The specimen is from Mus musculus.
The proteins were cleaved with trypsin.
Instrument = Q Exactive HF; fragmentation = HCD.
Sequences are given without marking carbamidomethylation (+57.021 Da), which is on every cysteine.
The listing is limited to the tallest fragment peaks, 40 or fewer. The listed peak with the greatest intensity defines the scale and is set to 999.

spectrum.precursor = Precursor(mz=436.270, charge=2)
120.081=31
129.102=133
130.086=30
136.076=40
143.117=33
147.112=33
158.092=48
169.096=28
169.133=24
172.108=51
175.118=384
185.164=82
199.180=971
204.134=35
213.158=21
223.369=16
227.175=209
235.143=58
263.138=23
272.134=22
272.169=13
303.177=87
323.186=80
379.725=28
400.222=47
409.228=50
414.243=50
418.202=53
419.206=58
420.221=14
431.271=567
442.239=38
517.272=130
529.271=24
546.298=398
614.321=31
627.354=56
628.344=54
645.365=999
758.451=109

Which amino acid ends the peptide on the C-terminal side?
Arginine, R.

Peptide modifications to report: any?
No, nothing to report.

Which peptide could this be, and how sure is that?
IIKVGGER, 95%

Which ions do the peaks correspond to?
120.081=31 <unassigned>
129.102=133 <unassigned>
130.086=30 <unassigned>
136.076=40 <unassigned>
143.117=33 <unassigned>
147.112=33 <unassigned>
158.092=48 <y1-NH3+>
169.096=28 <unassigned>
169.133=24 <unassigned>
172.108=51 <unassigned>
175.118=384 <y1+>
185.164=82 <unassigned>
199.180=971 <a2+>
204.134=35 <unassigned>
213.158=21 <unassigned>
223.369=16 <unassigned>
227.175=209 <b2+>
235.143=58 <unassigned>
263.138=23 <unassigned>
272.134=22 <unassigned>
272.169=13 <unassigned>
303.177=87 <unassigned>
323.186=80 <y6++>
379.725=28 <y7++>
400.222=47 <unassigned>
409.228=50 <unassigned>
414.243=50 <unassigned>
418.202=53 <y4+>
419.206=58 <unassigned>
420.221=14 <unassigned>
431.271=567 <unassigned>
442.239=38 <unassigned>
517.272=130 <y5+>
529.271=24 <unassigned>
546.298=398 <unassigned>
614.321=31 <unassigned>
627.354=56 <y6-H2O+>
628.344=54 <y6-NH3+>
645.365=999 <y6+>
758.451=109 <y7+>